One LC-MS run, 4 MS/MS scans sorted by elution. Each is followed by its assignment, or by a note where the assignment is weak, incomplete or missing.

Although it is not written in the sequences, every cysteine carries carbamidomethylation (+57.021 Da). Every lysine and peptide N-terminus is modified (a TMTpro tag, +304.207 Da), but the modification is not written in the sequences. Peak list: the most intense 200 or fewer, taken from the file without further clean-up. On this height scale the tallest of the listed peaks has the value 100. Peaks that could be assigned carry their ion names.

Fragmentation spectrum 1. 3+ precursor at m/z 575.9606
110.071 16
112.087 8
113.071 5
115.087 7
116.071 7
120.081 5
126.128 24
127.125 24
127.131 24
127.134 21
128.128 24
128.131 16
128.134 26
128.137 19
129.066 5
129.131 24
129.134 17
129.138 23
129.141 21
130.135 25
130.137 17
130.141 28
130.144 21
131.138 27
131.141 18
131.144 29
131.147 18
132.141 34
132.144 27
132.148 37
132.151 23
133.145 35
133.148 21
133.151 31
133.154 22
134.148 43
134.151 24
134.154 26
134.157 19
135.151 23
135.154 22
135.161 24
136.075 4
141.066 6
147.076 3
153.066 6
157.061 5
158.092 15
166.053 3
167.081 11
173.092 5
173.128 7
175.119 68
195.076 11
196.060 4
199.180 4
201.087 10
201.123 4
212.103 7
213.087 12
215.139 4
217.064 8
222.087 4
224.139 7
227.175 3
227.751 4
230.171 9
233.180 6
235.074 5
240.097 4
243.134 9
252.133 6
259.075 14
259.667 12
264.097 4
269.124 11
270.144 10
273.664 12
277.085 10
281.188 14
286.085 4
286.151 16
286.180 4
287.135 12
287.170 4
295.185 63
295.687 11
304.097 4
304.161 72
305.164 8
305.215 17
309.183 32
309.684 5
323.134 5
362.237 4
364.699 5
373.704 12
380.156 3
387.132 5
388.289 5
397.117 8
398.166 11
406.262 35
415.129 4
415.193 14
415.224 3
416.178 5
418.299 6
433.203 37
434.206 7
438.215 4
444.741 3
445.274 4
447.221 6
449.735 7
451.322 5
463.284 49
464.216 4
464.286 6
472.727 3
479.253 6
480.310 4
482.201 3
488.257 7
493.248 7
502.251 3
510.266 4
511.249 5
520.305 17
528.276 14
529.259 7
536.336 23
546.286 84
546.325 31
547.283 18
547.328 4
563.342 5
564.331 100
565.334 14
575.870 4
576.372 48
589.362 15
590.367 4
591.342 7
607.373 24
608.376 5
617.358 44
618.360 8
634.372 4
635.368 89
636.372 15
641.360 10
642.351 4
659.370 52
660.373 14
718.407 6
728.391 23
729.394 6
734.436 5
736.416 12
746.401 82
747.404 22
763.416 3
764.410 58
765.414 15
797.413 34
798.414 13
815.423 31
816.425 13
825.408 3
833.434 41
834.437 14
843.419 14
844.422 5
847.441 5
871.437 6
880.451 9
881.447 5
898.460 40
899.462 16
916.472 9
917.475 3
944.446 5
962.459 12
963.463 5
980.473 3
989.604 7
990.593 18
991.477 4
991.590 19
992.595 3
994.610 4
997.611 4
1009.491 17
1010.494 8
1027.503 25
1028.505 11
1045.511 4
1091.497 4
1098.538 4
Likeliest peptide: not identified
Precursor neutral mass: 1724.860 Da

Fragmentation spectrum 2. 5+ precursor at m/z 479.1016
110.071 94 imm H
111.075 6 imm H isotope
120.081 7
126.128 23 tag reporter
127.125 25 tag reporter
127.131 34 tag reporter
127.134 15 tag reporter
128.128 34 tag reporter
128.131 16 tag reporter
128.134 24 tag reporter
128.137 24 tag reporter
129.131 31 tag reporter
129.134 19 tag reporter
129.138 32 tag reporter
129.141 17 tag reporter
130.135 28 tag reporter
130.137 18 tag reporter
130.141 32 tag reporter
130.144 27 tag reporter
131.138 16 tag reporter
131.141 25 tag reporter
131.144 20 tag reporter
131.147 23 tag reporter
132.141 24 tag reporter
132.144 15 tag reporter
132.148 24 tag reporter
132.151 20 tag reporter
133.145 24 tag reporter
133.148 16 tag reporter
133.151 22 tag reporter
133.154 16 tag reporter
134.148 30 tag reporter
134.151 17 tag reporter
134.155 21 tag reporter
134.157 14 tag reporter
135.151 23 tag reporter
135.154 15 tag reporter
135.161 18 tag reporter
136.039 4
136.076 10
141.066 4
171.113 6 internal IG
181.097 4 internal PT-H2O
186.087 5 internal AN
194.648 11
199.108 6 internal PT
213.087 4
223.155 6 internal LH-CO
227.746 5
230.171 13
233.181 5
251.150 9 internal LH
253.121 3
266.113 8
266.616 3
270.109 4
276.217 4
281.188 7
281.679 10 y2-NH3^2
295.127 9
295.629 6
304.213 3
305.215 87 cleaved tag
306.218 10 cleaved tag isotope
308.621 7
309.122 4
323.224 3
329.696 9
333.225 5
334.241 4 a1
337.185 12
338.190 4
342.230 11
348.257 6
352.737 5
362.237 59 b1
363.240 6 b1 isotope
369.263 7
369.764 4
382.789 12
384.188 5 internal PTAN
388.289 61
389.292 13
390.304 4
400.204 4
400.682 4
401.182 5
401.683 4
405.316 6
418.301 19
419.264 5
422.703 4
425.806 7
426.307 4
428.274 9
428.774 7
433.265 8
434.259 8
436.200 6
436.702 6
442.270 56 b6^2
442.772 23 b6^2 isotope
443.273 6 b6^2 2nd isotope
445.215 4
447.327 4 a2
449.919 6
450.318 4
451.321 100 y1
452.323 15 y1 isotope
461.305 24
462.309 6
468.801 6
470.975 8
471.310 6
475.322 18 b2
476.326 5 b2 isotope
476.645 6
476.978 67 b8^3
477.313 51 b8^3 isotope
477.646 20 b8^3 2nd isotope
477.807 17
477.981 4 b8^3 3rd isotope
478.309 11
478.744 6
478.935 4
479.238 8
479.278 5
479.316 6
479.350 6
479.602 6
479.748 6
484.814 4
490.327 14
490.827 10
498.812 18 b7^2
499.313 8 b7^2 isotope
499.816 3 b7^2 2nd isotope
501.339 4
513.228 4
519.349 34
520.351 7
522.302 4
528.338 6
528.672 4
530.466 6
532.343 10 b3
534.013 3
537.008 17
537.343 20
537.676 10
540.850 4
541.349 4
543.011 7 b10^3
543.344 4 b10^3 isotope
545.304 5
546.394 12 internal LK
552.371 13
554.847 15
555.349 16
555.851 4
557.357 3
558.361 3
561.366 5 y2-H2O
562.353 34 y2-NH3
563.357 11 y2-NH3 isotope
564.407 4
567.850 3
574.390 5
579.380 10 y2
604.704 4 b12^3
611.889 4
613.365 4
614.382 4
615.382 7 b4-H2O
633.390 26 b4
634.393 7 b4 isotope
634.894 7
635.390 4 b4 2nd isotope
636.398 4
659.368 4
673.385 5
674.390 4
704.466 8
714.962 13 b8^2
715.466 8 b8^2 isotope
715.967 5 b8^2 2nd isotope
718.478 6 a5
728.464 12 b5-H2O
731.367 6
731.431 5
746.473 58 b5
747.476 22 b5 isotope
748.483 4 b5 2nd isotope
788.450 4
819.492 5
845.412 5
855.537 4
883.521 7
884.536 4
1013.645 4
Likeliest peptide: GIGTLHLKPTANQK picked at isotope +1 (0.98)
Molecular formula: C89[13C]21H187N23[15N]6O28; Matched intensity: 68%; Cleavages seen: 11 of 13; Organism: Homo sapiens; Precursor neutral mass: 2390.472 Da (M+1 peak)

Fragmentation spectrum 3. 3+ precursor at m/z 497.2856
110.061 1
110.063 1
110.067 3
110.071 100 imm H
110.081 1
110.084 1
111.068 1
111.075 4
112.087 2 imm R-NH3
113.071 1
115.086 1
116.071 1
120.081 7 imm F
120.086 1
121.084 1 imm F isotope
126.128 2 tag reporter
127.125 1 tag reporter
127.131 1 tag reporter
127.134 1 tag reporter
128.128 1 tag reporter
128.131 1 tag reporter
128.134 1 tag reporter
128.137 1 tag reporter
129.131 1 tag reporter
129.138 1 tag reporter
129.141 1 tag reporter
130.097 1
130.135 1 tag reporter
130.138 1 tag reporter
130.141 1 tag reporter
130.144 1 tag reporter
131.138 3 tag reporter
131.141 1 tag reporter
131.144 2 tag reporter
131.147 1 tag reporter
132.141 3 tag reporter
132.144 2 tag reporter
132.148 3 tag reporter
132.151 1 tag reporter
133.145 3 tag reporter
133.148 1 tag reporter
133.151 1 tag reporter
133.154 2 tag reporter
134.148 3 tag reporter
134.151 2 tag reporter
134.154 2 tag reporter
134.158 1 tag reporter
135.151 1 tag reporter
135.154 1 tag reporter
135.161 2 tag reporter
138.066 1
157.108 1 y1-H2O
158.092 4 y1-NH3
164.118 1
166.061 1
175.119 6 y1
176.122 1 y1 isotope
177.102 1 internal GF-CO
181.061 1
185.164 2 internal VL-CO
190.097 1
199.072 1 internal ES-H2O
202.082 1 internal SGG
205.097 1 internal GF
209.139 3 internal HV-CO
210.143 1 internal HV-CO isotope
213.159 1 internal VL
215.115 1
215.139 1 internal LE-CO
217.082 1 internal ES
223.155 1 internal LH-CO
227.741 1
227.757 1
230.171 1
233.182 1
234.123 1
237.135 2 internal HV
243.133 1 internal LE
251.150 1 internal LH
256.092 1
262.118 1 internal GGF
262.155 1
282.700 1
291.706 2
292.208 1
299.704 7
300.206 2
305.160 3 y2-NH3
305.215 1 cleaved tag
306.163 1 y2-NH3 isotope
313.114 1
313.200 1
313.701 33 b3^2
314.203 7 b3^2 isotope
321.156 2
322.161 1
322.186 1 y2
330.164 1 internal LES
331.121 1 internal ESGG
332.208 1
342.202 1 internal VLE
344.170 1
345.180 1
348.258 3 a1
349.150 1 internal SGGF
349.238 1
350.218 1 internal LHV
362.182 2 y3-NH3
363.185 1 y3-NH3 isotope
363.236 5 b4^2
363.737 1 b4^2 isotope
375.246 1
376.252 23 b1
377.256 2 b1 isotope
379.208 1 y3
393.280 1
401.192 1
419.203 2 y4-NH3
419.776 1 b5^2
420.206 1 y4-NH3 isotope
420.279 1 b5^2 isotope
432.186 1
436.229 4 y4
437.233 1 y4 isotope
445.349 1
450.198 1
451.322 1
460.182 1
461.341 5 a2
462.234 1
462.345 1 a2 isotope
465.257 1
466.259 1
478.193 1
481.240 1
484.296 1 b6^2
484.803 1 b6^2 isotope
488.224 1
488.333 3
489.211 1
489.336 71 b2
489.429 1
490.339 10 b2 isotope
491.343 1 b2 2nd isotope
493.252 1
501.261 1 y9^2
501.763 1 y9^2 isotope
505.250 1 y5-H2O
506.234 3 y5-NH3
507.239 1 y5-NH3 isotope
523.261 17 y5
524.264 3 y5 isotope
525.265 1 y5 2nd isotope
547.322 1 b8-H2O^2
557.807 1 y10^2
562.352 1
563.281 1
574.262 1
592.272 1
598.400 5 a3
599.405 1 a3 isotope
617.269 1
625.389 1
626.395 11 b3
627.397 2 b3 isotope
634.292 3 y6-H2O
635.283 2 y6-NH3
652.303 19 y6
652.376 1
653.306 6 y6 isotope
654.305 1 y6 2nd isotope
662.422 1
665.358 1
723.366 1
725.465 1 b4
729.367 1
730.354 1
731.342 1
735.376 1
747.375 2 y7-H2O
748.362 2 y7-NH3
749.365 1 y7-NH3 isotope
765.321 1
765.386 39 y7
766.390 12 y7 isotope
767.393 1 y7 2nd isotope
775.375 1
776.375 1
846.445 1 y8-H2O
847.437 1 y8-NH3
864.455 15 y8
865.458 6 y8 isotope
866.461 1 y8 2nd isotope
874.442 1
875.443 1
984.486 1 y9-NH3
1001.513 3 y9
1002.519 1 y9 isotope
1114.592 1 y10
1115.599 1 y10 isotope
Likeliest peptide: ALHVLESGGFR (0.99)
Molecular formula: C61[13C]7H109N17[15N]2O18; Matched intensity: 91%; Cleavages seen: 10 of 10; Organism: Homo sapiens; Precursor neutral mass: 1488.835 Da

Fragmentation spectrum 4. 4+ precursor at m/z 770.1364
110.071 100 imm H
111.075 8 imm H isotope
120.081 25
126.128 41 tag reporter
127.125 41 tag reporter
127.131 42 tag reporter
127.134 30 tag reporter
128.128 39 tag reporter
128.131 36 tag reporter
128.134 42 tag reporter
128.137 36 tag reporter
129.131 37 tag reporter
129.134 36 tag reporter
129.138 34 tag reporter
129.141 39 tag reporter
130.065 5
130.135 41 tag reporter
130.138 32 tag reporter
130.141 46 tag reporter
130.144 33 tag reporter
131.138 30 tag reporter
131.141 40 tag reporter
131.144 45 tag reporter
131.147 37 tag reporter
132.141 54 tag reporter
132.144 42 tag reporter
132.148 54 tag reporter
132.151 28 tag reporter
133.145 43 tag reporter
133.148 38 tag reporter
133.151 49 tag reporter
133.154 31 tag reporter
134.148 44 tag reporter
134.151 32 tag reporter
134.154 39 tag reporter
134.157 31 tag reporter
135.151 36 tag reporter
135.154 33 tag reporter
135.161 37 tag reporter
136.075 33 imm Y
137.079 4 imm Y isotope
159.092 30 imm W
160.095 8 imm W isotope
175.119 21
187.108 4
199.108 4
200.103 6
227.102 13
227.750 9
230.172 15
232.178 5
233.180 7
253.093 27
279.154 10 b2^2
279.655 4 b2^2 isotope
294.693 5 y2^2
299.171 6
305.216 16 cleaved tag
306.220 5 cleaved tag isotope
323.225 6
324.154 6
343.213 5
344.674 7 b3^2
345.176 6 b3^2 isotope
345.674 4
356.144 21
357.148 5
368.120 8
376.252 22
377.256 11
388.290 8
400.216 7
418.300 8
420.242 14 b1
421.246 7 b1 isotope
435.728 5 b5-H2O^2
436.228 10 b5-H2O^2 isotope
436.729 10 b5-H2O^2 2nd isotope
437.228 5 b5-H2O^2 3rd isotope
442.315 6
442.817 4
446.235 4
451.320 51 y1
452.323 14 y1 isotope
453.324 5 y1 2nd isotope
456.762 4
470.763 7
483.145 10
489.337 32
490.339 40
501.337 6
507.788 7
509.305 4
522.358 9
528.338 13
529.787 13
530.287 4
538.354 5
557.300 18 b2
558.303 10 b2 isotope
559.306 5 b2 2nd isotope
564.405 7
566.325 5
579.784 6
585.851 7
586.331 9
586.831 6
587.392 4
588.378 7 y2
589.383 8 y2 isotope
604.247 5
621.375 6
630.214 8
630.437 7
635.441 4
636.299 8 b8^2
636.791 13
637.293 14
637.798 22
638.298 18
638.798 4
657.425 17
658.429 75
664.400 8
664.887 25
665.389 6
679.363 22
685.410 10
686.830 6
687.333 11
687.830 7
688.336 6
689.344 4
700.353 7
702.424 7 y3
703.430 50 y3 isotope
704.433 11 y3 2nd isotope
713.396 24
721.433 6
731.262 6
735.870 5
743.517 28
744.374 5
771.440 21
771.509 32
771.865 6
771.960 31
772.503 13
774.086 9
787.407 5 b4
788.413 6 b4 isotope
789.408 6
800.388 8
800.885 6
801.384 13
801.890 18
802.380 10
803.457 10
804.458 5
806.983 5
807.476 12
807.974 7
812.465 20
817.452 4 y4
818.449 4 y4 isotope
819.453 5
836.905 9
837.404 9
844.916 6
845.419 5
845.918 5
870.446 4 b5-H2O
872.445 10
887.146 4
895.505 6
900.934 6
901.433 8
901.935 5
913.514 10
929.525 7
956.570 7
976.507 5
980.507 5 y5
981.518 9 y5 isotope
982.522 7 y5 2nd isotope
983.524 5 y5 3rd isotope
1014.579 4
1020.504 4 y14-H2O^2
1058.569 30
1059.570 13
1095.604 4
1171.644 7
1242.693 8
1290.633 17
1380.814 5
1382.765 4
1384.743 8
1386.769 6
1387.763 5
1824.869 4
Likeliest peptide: DHMVTMHDVLDAQWLYDNHK picked at isotope +1 (0.85)
Molecular formula: C124[13C]14H208N32[15N]4O39S2; Matched intensity: 59%; Cleavages seen: 10 of 19; Organism: Homo sapiens; Precursor neutral mass: 3076.516 Da (M+1 peak)

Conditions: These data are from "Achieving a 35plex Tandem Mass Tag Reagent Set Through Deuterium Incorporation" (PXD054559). Source species: Homo sapiens. The study extends TMTpro isobaric tagging to a 35-plex set by adding deuterium-containing reporter variants, normalising non-deuterated and deuterated channels as separate sub-plexes joined by a bridge channel. The approach was applied to compare protein expression between human cell lines and to a cysteine chemoproteomics experiment for compounds binding Pin1 cysteine-113. Conditions of this sample: material: cells. Proteolysis: trypsin. The peptide ions were fragmented by HCD.